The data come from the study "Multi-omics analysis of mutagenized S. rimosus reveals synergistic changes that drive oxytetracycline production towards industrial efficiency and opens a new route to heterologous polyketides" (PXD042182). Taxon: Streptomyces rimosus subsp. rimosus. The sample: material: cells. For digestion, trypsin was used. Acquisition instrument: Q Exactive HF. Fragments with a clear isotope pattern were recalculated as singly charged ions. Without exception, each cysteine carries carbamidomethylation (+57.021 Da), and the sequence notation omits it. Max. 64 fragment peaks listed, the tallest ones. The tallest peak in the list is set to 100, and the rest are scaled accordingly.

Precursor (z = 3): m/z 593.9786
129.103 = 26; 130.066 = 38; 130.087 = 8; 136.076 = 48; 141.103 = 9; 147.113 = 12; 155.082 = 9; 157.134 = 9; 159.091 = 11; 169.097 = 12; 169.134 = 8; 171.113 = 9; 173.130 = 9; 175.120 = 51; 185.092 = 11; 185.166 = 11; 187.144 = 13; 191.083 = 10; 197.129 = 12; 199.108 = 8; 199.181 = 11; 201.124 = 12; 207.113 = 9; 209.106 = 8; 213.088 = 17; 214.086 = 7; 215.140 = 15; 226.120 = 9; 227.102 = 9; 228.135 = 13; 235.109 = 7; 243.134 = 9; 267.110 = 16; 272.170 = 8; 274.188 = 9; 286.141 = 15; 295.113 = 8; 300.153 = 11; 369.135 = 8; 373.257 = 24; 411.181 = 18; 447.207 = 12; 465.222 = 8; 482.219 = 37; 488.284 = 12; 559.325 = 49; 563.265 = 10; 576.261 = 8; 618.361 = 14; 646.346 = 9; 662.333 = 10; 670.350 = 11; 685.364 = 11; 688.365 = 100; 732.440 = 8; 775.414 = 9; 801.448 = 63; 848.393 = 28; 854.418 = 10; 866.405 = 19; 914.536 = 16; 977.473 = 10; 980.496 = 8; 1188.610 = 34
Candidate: ICHAPWTLIEADVVR (confidence 99%)
Formula: C80H126N22O22S; Calculated mass: 1778.9138 Da; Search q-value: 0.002; From protein: Cysteine protease YraA (yraA1, A0ABY3YVX8); Residues: 105-119; Species: Streptomyces rimosus; Termini: one end was not made by the enzyme; Residues whose order the peaks leave open: I1-H3, P5-T7
What each peak is:
- int. AP-CO, 141.103
- imm(W), 159.091
- int. AP, 169.097
- y1, 175.120
- int. TL-CO, 187.144
- int. TL-H2O, 197.129
- int. HA, 209.106
- int. TL, 215.140
- int. IE, 243.134
- y2, 274.188
- int. ADV, 286.141
- int. CHA, 369.135
- y3, 373.257
- b3, 411.181
- b4, 482.219
- y4, 488.284
- y5, 559.325
- y6-H2O, 670.350
- y6, 688.365
- y7, 801.448
- b7-H2O, 848.393
- b7, 866.405
- y8, 914.536